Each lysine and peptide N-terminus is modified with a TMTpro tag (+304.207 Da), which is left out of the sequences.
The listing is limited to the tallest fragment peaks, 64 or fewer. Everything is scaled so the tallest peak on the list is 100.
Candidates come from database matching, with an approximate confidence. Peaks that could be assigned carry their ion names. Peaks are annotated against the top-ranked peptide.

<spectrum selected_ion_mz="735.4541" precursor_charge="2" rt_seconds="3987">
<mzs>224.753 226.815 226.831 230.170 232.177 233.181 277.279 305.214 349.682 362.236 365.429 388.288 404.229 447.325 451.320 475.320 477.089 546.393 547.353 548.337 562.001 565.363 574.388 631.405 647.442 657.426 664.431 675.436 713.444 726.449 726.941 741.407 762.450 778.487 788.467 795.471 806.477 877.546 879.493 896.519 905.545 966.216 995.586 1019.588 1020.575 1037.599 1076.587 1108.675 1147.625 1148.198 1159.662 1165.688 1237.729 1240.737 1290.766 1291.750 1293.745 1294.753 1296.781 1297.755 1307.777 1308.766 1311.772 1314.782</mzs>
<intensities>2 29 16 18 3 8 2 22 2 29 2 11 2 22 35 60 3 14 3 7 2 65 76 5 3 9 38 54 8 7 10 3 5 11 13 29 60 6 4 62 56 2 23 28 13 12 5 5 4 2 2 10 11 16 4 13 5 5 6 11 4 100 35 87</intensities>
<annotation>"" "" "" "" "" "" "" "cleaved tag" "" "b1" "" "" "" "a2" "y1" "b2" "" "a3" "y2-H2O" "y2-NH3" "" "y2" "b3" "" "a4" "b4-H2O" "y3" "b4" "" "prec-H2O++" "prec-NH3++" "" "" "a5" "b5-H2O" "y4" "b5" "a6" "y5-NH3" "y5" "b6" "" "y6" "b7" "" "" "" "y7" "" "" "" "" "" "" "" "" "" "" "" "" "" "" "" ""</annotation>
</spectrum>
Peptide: GLVTMVNK, probability 0.99
Molecular formula: C53[13C]14H118N12[15N]4O17S; Error: +0.3 ppm; Explained intensity: 61%; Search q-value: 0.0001; Protein: Small ribosomal subunit protein uS15 (rpsO, Q6MMS3); Protein's organism: Bdellovibrio bacteriovorus; Residues the ladder does not order: none

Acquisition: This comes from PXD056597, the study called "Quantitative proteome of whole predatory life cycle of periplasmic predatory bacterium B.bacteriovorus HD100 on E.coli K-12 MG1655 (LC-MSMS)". Taxonomy: Bdellovibrio bacteriovorus HD100. The sample: strain: HD100 and K-12 MG1655; material: cell pellet; genotype: wild type; medium: Ca/HEPES buffer. The sample was digested using trypsin. Note that the instrument was Orbitrap Fusion Lumos.